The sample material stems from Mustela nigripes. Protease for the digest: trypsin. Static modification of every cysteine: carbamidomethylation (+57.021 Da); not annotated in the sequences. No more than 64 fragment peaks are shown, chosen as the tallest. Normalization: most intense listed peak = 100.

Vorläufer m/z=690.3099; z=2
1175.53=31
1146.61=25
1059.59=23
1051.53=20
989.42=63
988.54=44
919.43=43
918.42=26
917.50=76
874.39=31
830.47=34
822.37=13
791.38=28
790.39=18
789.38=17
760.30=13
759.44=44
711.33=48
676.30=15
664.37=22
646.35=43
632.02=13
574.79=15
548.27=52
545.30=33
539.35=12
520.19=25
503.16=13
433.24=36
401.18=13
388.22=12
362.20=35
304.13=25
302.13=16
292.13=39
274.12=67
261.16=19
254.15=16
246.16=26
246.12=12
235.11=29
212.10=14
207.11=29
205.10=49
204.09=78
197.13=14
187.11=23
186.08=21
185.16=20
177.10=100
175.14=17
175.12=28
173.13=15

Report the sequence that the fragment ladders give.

The neutral mass calculated from the precursor m/z 690.3099 and charge 2+ is 1378.605 Da.

Reading from the C-terminal end, the y series starts at water plus a proton (19.018):
y2 261.16: +242.14 = maybe E + L/I, or K + N; order not shown
y3 362.20: +101.04 = T
y4 433.24: +71.04 = A
y5 548.27: +115.03 = tentatively D
y6 711.33: +163.06 = Y
y7 874.39: +163.06 = Y
y8 989.42: +115.03 = D
y10 1175.53: +186.11 = maybe S + V; order not shown
Delta (MH+ - last y): 204.08 = maybe F + G; order not shown

b series, N-terminal end first, starting from the mass of a proton (1.007):
b2 205.10: +204.09 = maybe F + G; order not shown
b3 292.13: +87.03 = S

b 292.13 plus y 989.42 differs from the neutral mass plus two protons by 99.07 = V

Together the steps give [204.09 Da]SVDYY[115.03 Da]AT[242.14 Da], with each open stretch written as its mass.

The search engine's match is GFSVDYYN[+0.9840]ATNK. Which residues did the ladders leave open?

Gap 204.09 -> GF (204.090)
Gap 115.03 -> N[+0.9840] (115.027)
Gap 242.14 -> NK (242.138)
The whole peptide comes to 1378.604 Da, against 1378.605 measured.

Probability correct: 99%
Peak labels:
177.10,a(2)
274.12,b(3)-H2O
989.42,y(8)
548.27,y(5)
205.10,b(2)
711.33,y(6)
292.13,b(3)
433.24,y(4)
362.20,y(3)
1175.53,y(10)
874.39,y(7)
261.16,y(2)
302.13,internal SVD